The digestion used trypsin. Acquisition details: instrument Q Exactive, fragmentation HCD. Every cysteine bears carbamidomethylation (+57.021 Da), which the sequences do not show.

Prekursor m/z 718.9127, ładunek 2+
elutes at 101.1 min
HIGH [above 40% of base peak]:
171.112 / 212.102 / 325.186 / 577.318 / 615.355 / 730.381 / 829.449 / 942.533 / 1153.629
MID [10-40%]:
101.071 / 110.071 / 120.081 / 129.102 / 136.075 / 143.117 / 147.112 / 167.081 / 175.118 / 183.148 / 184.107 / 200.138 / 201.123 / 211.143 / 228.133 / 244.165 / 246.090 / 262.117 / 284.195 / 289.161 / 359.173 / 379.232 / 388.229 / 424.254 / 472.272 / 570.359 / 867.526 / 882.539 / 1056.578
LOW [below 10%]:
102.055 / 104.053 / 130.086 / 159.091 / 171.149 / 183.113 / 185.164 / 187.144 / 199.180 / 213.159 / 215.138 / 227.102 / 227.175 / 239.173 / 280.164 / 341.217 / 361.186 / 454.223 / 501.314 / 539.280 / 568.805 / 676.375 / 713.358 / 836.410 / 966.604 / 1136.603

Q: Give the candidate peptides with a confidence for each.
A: GLLPNLVDNLVNR (99%)

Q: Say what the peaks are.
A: 143.117 = a2 | 171.112 = b2 | 175.118 = y1 | 183.148 = int. LP-CO | 184.107 = int. PN-CO | 185.164 = int. LV-CO | 199.180 = int. LL-CO | 200.138 = int. NL-CO | 211.143 = int. LP | 212.102 = int. PN | 213.159 = int. LV | 227.175 = int. LL | 228.133 = int. NL | 284.195 = b3 | 289.161 = y2 | 325.186 = int. LPN | 388.229 = y3 | 424.254 = int. PNLV | 501.314 = y4 | 539.280 = int. PNLVD | 568.805 = y10-NH3²⁺ | 577.318 = y10²⁺ | 615.355 = y5 | 713.358 = y6-NH3 | 730.381 = y6 | 829.449 = y7 | 942.533 = y8 | 1056.578 = y9 | 1136.603 = y10-NH3 | 1153.629 = y10

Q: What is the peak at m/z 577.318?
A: The peak at m/z 577.318 belongs to y10²⁺, i.e. the last 10 residues (PNLVDNLVNR), charge 2+.

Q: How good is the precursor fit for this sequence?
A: Since the calculated m/z is 718.9146, the error works out to -2.7 ppm.

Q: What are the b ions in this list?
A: b2 and b3.